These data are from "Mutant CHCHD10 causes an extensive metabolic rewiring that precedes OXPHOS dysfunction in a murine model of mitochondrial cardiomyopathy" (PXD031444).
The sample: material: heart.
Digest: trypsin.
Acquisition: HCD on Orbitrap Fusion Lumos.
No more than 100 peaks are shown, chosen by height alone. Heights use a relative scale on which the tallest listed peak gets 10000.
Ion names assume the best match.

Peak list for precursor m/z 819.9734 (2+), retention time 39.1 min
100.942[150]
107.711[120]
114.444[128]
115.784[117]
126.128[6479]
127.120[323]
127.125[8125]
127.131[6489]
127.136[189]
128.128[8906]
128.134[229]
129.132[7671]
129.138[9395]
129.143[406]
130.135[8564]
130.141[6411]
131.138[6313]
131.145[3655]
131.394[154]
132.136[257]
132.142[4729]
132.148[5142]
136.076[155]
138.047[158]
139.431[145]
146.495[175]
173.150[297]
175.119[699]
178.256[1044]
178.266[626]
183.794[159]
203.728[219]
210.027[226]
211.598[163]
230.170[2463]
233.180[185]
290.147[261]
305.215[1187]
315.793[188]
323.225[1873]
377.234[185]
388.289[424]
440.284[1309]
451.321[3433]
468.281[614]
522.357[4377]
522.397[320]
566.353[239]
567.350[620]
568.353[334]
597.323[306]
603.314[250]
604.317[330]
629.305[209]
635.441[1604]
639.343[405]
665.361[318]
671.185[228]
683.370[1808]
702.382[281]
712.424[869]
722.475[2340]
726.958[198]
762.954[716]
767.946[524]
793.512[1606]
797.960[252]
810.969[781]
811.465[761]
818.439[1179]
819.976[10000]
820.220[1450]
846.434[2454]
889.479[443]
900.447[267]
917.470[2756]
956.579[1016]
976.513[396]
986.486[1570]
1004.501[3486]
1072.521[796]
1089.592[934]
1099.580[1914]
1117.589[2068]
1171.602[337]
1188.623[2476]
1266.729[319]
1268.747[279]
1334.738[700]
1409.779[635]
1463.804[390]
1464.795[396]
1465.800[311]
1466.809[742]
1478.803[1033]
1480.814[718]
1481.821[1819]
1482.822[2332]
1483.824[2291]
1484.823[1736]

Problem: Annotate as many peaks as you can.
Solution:
451.321  y1
522.357  y2
635.441  y3
722.475  y4
793.512  y5
956.579  y6
683.370  b3
846.434  b4
917.470  b5
1004.501  b6
1117.589  b7
1188.623  b8
665.361  b3-H2O
900.447  b5-NH3
986.486  b6-H2O
1099.580  b7-H2O
1171.602  b8-NH3
818.439  a4
889.479  a5
976.513  a6
1089.592  a7
810.969  prec-H2O++
819.976  prec++
136.076  Imm-Y
305.215  intact tag
126.128  reporter
127.120  reporter
127.125  reporter
127.131  reporter
127.136  reporter
128.128  reporter
128.134  reporter
129.132  reporter
129.138  reporter
129.143  reporter
130.135  reporter
130.141  reporter
131.138  reporter
131.145  reporter
132.136  reporter
132.142  reporter
132.148  reporter
811.465  prec-H2O++ isotope

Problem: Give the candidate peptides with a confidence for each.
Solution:
#1 [+304.2071]-NTYYASIAK[+304.2071] - confident, 99%

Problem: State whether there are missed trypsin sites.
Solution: Zero.

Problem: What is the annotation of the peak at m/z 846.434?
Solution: m/z 846.434 is assigned as b4, that is, the first 4 residues (NTYY), charge 1+.